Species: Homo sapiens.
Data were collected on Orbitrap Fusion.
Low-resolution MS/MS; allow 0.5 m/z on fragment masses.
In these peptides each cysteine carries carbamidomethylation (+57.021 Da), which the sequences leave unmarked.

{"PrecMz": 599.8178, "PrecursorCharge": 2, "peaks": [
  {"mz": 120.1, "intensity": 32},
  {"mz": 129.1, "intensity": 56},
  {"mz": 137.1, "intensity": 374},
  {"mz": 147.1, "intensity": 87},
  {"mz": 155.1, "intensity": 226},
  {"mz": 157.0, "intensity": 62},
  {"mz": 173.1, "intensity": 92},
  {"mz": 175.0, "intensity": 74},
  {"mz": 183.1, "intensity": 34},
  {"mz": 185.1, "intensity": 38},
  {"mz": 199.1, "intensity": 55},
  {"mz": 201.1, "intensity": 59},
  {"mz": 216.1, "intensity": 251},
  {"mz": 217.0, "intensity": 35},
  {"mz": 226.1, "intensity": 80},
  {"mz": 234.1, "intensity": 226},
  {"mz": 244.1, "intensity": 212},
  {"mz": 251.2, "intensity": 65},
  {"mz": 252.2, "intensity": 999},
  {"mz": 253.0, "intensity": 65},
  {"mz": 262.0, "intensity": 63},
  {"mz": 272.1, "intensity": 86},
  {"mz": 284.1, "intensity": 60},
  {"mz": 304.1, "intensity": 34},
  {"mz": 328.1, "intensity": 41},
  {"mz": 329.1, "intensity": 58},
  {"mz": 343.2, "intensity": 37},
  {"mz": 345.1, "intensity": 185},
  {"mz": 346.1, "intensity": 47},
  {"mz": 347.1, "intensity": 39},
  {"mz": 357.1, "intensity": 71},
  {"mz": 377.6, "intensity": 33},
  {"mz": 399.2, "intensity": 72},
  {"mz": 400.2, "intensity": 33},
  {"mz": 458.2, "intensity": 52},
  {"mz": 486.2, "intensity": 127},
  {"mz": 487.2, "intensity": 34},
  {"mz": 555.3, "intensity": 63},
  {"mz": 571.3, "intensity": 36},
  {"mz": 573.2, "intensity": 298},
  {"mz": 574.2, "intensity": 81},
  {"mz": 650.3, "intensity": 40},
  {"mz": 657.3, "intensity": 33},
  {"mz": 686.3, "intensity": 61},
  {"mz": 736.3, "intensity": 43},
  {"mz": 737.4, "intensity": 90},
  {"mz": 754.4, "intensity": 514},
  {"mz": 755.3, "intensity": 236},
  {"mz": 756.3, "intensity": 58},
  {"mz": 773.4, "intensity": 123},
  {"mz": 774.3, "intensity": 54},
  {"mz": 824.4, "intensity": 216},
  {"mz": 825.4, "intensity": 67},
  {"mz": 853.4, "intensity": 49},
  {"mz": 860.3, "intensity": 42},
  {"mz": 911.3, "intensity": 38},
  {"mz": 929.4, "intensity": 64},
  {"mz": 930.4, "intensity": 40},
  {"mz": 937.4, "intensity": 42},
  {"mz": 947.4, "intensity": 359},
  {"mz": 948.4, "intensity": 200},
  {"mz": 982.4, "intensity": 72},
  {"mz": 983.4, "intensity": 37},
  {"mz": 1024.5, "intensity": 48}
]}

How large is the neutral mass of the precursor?
It is 1197.621 Da, since (m/z − 1.00728) × 2 gives that value.

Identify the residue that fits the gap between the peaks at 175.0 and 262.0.
The separation is 87.0, consistent with serine (S) at residue mass 87.0.

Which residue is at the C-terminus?
Lysine [K].

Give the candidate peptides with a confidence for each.
SSSISSFK[+8.0142]DPK[+8.0142] (high, 99%)

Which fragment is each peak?
120.1 -> imm. F; 137.1 -> y1-H2O; 147.1 -> a2; 155.1 -> y1; 157.0 -> b2-H2O; 175.0 -> b2; 234.1 -> y2-H2O or a3; 244.1 -> b3-H2O; 252.2 -> y2; 262.0 -> b3; 357.1 -> b4-H2O; 486.2 -> y4-NH3; 487.2 -> y4-NH3 M+1; 650.3 -> y5; 737.4 -> y6; 824.4 -> y7; 825.4 -> y7 M+1; 929.4 -> b9-H2O; 937.4 -> y8; 947.4 -> b9; 948.4 -> b9 M+1; 1024.5 -> y9

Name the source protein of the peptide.
Plastin-2 (LCP1, P13796), residues 535 to 545.

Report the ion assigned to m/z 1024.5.
The ion y9 gives the peak at m/z 1024.5; it corresponds to the last 9 residues (SISSFKDPK), charge 1+.

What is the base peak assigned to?
At m/z 252.2: y2, corresponding to the last 2 residues (PK), charge 1+.

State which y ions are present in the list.
y1, y2, y5, y6, y7, y8 and y9.